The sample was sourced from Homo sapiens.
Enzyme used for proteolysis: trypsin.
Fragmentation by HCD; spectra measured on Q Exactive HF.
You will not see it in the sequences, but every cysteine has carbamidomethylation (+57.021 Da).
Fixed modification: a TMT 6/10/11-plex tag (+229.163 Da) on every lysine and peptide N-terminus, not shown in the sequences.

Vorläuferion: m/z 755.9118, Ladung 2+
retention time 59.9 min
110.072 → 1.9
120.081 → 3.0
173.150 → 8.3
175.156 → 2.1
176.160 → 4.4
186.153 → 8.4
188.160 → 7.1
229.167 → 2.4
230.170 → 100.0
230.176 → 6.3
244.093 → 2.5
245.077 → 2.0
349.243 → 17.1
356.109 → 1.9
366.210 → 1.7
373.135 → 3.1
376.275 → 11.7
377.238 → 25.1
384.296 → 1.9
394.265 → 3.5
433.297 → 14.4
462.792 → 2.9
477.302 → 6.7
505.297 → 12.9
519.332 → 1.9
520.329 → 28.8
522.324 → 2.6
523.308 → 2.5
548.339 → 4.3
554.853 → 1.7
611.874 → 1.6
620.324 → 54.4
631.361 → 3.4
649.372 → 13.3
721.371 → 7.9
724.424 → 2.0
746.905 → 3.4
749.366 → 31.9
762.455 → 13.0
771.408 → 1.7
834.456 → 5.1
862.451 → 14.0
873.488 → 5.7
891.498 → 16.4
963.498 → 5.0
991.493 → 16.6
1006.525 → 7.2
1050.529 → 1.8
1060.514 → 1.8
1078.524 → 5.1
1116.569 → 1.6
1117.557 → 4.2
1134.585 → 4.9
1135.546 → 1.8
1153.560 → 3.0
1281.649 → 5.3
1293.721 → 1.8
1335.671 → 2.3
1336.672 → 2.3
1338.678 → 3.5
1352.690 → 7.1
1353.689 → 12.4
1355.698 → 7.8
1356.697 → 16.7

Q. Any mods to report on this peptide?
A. Modifications to report: none.

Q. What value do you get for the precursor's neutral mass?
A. 1509.809 Da, obtained as 2 × (m/z − 1.00728).

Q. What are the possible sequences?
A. FQDELESGK
Certainty: confident, 99%

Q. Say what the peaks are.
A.
mz,ion
120.081,imm(F)
230.170,intact tag
244.093,int QD
245.077,int DE
349.243,a1
373.135,int QDE
376.275,y1
377.238,b1
433.297,y2
477.302,a2
505.297,b2
520.329,y3
620.324,b3
631.361,y4-H2O
649.372,y4
721.371,a4
746.905,prec-H2O++
749.366,b4
762.455,y5
834.456,a5
862.451,b5
873.488,y6-H2O
891.498,y6
963.498,a6
991.493,b6
1006.525,y7
1050.529,a7
1060.514,b7-H2O
1078.524,b7
1116.569,y8-H2O
1134.585,y8
1135.546,b8

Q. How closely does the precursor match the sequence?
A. From the calculated m/z, 755.9113, an error of +0.6 ppm follows.

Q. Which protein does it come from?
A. U2 snRNP-associated SURP motif-containing protein (U2SURP, O15042), residues 854 to 862.

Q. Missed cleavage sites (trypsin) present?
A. No missed sites.

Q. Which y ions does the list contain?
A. y1, y2, y3, y4, y5, y6, y7 and y8.